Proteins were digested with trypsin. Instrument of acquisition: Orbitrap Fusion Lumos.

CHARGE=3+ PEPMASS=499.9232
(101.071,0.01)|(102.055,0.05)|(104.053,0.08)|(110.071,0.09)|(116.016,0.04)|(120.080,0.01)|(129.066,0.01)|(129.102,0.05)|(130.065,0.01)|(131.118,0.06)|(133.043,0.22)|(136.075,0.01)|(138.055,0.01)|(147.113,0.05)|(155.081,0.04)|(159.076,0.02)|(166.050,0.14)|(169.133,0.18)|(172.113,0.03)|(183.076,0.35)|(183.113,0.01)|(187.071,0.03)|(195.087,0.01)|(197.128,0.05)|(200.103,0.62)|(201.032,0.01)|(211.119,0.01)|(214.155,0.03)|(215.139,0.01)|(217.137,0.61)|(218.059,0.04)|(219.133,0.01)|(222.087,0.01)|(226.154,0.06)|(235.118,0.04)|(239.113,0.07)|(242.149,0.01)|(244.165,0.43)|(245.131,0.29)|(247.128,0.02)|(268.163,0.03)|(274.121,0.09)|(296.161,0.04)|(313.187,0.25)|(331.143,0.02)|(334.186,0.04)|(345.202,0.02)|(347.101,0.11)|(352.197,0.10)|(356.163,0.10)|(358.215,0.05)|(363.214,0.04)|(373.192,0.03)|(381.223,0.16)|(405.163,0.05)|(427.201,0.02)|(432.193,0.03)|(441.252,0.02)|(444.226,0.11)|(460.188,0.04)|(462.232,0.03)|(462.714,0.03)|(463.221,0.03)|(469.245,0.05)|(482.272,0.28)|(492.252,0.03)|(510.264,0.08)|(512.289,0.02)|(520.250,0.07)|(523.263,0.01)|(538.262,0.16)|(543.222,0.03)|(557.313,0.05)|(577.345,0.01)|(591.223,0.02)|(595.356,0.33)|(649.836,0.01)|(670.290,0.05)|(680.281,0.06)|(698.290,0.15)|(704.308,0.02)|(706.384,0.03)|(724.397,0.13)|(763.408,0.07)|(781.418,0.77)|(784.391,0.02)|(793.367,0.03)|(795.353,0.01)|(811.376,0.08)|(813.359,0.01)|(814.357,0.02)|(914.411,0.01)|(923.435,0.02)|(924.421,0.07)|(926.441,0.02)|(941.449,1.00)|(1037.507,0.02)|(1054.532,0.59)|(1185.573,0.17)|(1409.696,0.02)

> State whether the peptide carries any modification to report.
Yes. On the peptide: carbamidomethylation on C6.

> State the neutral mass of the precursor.
The calculation (m/z − 1.00728) × 3 returns 1496.748 Da.

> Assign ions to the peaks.
147.113  y1 +K
244.165  y2 +P
381.223  y3 +H
482.272  y4 +T
595.356  y5 +I
724.397  y6 +E
781.418  y7 +G
941.449  y8 +C(+57.02)
1054.532  y9 +L
1185.573  y10 +M
649.836  y11++ +I
200.103  b2 +AQ
313.187  b3 +I
444.226  b4 +M
557.313  b5 +L
129.102  y1-H2O
226.154  y2-H2O
363.214  y3-H2O
577.345  y5-H2O
706.384  y6-H2O
763.408  y7-H2O
923.435  y8-H2O
924.421  y8-NH3
462.714  y8-NH3++
1037.507  y9-NH3
1409.696  y12-NH3
183.076  b2-NH3
296.161  b3-NH3
427.201  b4-NH3
159.076  internal GE-CO
187.071  internal GE
197.128  internal IT-H2O
211.119  internal TH-CO
214.155  internal QI-CO
215.139  internal IT
217.137  internal IM-CO
218.059  internal C(+57.02)G
235.118  internal HP
239.113  internal TH
242.149  internal QI
245.131  internal IM
274.121  internal LC(+57.02)
331.143  internal LC(+57.02)G
334.186  internal ITH-H2O
347.101  internal C(+57.02)GE
352.197  internal ITH
358.215  internal IML
373.192  internal QIM
405.163  internal MLC(+57.02)
460.188  internal LC(+57.02)GE
101.071  immonium Q
102.055  immonium E
104.053  immonium M
110.071  immonium H
133.043  immonium C(cam)

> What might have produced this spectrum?
AQIMLC(+57.02)GEITHPK
Conf.: 99%

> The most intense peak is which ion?
m/z 941.449 represents y8, namely the last 8 residues (CGEITHPK), charge 1+.